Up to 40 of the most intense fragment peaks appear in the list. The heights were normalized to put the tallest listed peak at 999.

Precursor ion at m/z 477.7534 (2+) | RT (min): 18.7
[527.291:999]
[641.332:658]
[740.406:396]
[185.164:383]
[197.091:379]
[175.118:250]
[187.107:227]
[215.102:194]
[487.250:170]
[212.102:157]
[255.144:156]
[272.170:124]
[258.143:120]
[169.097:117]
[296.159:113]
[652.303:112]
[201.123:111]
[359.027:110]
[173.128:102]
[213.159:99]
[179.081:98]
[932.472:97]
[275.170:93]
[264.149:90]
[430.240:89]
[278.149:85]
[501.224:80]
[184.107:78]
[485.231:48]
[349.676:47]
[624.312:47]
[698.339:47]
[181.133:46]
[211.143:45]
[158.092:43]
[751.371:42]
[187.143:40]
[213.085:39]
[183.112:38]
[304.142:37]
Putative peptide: (ac)-ATVNPSAPR
Confidence: confident
Elemental formula: C40H67N13O14
Theoretical neutral mass: 953.4930 Da
Share of listed intensity explained: 70%
Bond coverage: 6 of 8
Protein's organism: Homo sapiens
Order not shown by the fragments: A1-T2, S6-A7
Matched peaks: {"y1 +R": 175.118, "y2 +P": 272.170, "y4 +SA": 430.240, "y5 +P": 527.291, "y5++": 264.149, "y6 +N": 641.332, "y7 +V": 740.406, "b2 +(ac)-AT": 215.102, "y1-NH3": 158.092, "y2-NH3": 255.144, "y6-NH3": 624.312, "b2-H2O": 197.091, "b3-H2O": 296.159, "a2": 187.107, "int AP": 169.097, "int TV-CO": 173.128, "int TV-H2O": 183.112, "int NP-CO": 184.107, "int TV": 201.123, "int NP": 212.102}

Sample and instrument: Species sampled: Homo sapiens. Recorded for this sample: material: monocyte culture supernatant (secretome); method: SDS-PAGE in-gel digest, nanoLC-MS/MS Q Exactive HCD, label-free. Proteolytic enzyme: trypsin. Method used for fragmentation: HCD.